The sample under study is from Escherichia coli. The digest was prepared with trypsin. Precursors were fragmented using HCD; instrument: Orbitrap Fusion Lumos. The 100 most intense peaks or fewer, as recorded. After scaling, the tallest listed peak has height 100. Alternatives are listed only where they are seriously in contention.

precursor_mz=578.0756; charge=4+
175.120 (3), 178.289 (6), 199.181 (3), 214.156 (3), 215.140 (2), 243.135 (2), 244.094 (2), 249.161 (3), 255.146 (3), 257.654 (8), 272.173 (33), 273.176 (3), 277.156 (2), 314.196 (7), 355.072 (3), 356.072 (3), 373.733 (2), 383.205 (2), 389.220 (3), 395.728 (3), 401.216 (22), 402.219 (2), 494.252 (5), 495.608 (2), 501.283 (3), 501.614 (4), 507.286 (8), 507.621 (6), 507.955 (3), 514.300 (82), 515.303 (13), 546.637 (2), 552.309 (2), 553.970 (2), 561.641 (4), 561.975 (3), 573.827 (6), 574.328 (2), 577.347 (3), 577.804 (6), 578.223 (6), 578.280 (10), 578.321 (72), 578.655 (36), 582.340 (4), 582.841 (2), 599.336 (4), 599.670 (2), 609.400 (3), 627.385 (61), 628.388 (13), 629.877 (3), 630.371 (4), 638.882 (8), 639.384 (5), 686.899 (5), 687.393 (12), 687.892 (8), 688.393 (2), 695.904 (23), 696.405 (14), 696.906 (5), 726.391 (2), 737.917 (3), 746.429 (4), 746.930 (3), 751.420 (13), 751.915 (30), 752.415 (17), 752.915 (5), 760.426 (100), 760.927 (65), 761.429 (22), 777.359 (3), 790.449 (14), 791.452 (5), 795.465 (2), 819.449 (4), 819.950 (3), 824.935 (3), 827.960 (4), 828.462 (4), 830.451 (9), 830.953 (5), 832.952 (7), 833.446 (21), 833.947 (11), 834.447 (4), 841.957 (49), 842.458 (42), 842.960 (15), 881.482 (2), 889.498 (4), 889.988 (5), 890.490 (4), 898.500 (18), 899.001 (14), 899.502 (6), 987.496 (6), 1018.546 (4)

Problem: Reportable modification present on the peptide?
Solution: Nope.

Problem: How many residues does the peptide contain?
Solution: 19 amino acid residues.

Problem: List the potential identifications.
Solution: QLFIHRPTIGLNEYLIEPR (almost certain)

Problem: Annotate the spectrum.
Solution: 175.120: y1+, 214.156: a2+, 215.140: int TI, 243.135: int IE, 244.094: int NE, 249.161: int YL-CO, 255.146: y2-NH3+, 257.654: y4++, 272.173: y2+, 273.176: y2+ isotope, 277.156: int YL, 314.196: y5++, 383.205: y3-H2O+, 389.220: b3+, 395.728: y6++, 401.216: y3+, 402.219: y3+ isotope, 507.286: b13+++, 507.621: b13+++ isotope, 507.955: b13+++ 2nd isotope, 514.300: y4+, 515.303: y4+ isotope, 561.641: b14+++, 561.975: b14+++ isotope, 582.340: b10++, 582.841: b10++ isotope, 599.336: b15+++, 599.670: b15+++ isotope, 627.385: y5+, 628.388: y5+ isotope, 629.877: b11-H2O++, 630.371: b11-NH3++, 638.882: b11++, 639.384: b11++ isotope, 686.899: b12-H2O++, 687.393: b12-NH3++, 687.892: b12-NH3++ isotope, 688.393: b12-NH3++ 2nd isotope, 695.904: b12++, 696.405: b12++ isotope, 696.906: b12++ 2nd isotope, 751.420: b13-H2O++, 751.915: b13-NH3++, 752.415: b13-NH3++ isotope, 752.915: b13-NH3++ 2nd isotope, 760.426: b13++, 760.927: b13++ isotope, 761.429: b13++ 2nd isotope, 790.449: y6+, 791.452: y6+ isotope, 795.465: b6+, 832.952: b14-H2O++, 833.446: b14-NH3++, 833.947: b14-NH3++ isotope, 834.447: b14-NH3++ 2nd isotope, 841.957: b14++, 842.458: b14++ isotope, 842.960: b14++ 2nd isotope, 889.498: b15-H2O++, 889.988: b15-NH3++, 890.490: b15-NH3++ isotope, 898.500: b15++, 899.001: b15++ isotope, 899.502: b15++ 2nd isotope

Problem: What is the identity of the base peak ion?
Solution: m/z 760.426 is labelled b13++, which refers to the first 13 residues (QLFIHRPTIGLNE), charge 2+.

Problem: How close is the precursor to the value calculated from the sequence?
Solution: By calculation the m/z is 578.0746, which means an error of +1.8 ppm.

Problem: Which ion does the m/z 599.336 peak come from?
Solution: At m/z 599.336 the ion is b15+++, which denotes the first 15 residues (QLFIHRPTIGLNEYL), charge 3+.

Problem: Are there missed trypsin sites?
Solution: Missed sites: 0.